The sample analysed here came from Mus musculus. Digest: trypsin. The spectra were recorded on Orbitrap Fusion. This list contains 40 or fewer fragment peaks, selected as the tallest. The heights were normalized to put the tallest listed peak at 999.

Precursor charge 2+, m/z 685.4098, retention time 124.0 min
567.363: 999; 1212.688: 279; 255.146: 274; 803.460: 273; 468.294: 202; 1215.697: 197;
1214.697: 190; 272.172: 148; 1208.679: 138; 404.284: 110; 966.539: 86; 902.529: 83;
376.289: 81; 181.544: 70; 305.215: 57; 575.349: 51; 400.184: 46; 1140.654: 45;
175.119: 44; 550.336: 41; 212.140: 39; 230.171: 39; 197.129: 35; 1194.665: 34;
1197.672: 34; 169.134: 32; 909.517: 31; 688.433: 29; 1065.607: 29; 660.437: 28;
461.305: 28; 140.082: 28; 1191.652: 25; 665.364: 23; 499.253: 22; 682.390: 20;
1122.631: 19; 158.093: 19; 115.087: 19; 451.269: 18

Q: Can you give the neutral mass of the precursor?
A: Take the m/z, subtract 1.00728, multiply what remains by 2, and you get 1368.805 Da.

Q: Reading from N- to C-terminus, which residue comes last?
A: R = arginine.

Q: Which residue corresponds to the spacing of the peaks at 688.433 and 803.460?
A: A difference of 115.027 is observed; it matches aspartate (D), residue mass 115.027.

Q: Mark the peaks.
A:
y(1) 175.119
y(2) 272.172
y(4) 468.294
y(5) 567.363
y(6) 682.390
y(9) 909.517
y(10) 966.539
b(1) 404.284
b(2) 461.305
b(4) 575.349
b(5) 688.433
b(6) 803.460
b(7) 902.529
y(1)-17 158.093
y(2)-17 255.146
y(4)-17 451.269
y(5)-17 550.336
y(6)-17 665.364
a(1) 376.289
a(5) 660.437
int VP-28 169.134
int VP 197.129
intact tag 305.215

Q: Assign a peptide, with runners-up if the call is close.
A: [TMTpro]-VGGGIDVPVPR - firm

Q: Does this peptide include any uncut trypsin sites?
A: No.

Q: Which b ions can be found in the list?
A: b1, b2, b4, b5, b6 and b7.

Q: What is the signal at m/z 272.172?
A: m/z 272.172 is identified as y(2), representing the last 2 residues (PR), charge 1+.